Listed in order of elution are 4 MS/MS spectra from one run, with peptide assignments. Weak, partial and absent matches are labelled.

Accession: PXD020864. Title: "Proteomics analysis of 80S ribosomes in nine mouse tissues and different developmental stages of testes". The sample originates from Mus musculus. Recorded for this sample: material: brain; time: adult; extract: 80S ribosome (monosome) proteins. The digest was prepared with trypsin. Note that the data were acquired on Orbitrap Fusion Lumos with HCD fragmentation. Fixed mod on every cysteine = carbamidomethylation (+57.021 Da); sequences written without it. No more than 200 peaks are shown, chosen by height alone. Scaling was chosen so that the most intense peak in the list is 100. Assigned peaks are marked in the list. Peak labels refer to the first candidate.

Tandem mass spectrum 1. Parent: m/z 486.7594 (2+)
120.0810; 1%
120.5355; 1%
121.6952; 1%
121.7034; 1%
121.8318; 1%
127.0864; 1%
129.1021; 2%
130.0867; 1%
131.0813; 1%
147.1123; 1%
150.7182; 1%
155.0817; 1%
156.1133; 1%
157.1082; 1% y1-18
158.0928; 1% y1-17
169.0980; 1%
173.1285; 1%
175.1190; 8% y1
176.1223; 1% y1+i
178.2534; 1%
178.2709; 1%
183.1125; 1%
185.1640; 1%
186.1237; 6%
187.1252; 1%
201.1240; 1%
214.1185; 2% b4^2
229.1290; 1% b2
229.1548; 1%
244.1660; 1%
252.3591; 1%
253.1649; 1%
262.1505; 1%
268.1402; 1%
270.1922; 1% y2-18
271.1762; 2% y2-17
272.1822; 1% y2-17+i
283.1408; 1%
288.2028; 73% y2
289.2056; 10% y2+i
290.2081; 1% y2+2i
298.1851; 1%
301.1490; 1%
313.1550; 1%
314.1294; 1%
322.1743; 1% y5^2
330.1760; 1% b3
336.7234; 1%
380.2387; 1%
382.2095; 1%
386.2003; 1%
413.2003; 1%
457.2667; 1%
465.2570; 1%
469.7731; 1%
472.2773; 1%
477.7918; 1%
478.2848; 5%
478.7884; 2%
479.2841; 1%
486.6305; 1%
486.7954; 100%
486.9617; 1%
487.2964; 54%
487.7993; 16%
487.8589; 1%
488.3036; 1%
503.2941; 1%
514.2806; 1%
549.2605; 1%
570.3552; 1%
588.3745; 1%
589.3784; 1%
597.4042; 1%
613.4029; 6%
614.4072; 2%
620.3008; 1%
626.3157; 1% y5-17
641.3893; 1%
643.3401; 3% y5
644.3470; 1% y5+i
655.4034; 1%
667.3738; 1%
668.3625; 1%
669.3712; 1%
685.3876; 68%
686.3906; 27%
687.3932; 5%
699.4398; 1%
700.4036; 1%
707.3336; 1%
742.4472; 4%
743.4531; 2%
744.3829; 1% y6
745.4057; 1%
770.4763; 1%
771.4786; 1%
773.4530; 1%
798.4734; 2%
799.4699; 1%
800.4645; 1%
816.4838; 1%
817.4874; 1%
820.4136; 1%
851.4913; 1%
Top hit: (carb)-GKTPEEIR, probability 0.80

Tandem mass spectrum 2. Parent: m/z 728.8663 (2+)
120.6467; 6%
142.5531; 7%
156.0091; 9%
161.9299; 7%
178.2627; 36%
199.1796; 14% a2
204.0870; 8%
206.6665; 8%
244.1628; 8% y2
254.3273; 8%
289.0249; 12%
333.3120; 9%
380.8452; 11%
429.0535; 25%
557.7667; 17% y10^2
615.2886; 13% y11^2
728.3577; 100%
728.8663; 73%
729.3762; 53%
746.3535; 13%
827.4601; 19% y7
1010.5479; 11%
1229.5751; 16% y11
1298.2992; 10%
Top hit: LLDGDDGPLRCPK at M+1, probability 0.80

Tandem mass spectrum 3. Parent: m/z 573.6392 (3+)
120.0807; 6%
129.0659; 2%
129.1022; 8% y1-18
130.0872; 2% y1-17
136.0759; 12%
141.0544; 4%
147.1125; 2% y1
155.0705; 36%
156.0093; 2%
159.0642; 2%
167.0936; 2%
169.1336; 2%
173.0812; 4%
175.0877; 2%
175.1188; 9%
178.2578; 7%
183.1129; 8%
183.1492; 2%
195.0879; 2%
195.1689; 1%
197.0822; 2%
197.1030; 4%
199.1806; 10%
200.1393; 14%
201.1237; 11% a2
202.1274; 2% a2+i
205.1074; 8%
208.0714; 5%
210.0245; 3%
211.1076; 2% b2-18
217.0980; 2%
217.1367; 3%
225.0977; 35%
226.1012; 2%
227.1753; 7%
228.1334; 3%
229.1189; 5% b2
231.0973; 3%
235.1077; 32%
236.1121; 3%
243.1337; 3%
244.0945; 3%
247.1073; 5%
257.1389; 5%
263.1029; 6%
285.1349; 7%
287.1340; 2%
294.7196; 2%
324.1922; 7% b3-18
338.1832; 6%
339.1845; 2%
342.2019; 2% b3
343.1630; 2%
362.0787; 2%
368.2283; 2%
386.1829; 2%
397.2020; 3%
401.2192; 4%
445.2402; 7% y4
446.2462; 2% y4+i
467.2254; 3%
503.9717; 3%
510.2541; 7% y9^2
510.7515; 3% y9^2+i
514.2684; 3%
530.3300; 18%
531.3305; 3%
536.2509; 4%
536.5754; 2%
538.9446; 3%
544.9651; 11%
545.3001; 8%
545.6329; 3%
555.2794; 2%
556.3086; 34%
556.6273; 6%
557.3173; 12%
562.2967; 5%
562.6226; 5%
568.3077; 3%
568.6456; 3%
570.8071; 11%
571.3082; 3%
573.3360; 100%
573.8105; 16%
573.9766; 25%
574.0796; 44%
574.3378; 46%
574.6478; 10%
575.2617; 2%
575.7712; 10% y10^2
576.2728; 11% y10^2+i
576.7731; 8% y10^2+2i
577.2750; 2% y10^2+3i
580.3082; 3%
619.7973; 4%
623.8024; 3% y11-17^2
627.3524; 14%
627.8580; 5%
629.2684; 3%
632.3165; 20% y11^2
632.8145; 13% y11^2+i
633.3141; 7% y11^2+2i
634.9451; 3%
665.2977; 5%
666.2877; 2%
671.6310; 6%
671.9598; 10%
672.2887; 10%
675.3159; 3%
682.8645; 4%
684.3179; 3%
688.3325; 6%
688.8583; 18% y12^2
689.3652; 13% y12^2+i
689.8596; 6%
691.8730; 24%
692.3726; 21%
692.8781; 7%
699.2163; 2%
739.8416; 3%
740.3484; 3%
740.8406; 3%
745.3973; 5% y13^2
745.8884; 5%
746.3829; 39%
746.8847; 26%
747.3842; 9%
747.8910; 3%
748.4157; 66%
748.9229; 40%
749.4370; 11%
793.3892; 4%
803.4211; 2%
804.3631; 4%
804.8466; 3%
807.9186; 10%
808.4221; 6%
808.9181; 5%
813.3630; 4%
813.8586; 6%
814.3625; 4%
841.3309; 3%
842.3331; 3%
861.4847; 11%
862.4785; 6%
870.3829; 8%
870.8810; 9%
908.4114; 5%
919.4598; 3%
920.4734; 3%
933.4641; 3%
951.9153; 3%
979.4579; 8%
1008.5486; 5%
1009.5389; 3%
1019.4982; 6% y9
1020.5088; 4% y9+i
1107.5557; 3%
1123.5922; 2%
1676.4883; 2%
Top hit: EVLLLMSACKQPSNK at M+1, probability 0.45

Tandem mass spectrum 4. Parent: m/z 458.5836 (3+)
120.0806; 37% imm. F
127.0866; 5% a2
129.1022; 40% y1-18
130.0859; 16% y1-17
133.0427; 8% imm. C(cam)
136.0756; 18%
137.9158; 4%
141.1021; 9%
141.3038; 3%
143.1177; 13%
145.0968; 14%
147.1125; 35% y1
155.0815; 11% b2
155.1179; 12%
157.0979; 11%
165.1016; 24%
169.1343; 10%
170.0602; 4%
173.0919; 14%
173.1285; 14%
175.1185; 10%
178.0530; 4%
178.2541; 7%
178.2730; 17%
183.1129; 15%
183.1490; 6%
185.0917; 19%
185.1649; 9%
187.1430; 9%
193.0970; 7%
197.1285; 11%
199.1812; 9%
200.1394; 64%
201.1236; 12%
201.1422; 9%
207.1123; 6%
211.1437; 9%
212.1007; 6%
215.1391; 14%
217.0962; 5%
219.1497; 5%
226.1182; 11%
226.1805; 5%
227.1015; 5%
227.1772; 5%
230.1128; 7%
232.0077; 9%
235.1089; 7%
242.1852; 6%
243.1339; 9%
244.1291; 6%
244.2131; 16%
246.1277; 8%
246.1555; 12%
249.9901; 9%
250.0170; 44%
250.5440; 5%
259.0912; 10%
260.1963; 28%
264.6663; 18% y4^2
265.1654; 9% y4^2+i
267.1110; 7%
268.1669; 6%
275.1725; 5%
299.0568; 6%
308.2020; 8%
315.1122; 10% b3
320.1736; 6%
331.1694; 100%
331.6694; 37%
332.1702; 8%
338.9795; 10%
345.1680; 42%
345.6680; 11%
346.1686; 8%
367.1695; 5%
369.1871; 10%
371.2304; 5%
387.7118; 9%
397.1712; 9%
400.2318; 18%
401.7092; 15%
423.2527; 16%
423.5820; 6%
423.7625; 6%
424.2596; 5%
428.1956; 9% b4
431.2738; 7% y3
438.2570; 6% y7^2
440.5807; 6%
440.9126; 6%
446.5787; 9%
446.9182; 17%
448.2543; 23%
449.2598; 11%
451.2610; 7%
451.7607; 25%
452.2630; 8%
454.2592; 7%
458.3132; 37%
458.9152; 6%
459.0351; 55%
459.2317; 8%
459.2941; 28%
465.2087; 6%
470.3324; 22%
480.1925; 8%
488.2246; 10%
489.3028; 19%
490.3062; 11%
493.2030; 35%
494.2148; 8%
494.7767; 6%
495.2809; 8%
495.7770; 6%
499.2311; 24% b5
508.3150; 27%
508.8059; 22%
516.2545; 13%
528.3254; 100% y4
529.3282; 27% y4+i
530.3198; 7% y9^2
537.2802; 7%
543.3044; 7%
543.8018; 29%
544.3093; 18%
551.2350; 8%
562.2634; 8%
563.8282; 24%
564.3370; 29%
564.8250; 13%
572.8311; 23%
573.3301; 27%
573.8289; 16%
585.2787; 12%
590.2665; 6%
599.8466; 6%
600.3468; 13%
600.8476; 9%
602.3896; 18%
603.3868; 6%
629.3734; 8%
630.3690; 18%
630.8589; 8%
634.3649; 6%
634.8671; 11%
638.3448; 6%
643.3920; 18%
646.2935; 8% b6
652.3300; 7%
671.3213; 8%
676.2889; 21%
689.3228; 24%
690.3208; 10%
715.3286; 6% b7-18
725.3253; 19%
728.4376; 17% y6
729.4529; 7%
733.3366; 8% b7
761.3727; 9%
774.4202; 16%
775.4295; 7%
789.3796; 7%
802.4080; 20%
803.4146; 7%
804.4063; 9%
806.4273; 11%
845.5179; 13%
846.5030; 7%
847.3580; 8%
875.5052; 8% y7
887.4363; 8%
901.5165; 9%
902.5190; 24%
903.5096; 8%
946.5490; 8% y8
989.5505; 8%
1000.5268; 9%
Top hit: PGCIAFSLPQRK, probability 0.99
Calculated monoisotopic mass: 1372.7285 Da; Precursor mass error: +0.3 ppm